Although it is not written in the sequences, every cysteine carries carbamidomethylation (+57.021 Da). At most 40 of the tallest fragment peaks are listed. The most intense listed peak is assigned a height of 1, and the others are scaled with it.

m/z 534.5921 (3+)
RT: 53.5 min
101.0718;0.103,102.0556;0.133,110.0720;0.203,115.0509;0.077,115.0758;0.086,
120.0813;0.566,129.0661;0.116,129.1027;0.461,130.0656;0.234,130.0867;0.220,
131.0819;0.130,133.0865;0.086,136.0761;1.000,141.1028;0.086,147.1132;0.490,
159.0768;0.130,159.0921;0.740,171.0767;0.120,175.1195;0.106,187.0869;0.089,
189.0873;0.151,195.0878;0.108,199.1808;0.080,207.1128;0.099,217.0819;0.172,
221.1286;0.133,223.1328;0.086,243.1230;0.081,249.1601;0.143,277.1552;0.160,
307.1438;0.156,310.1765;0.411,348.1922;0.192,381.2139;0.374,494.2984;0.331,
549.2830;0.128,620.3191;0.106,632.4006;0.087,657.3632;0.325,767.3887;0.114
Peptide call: ASK[+114.0429]ENDWYLAYK (confidence 99%)
Mods: a diglycine remnant of ubiquitin on K3 | Formula: C73H104N18O23 | Theoretical neutral mass: 1600.7522 Da | Explained intensity: 61% | Bond coverage: 6 of 11 | Source protein: DNA mismatch repair protein Msh2 (MSH2, P43246) | Position in protein: 111-122 | Measured neutral mass: 1600.754 Da | Residues the ladder does not order: A1-S2, K3-W7
Labelled peaks: y1 (147.1132) | y2 (310.1765) | y3 (381.2139) | y4 (494.2984) | y5 (657.3632) | b2 (159.0768) | y1-H2O (129.1027) | y1-NH3 (130.0867) | a2 (131.0819) | internal-YL-CO (249.1601) | internal-YL (277.1552) | internal-YLA (348.1922) | immonium E (102.0556) | immonium Y (136.0761) | immonium W (159.0921)

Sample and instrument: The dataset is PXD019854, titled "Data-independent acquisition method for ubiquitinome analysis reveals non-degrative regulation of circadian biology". The sample comes from Homo sapiens. The sample: strain: U2OS; material: cells; treatment: MG132 (proteasome inhibitor); dose: 10 µM; time: 4 h; medium: DMEM with 10% fetal bovine serum; extract: diGly (K-ε-GG) antibody enrichment; fraction: pool P2. Digest: trypsin. The mass spectrometer used was Q Exactive, with HCD as the fragmentation method.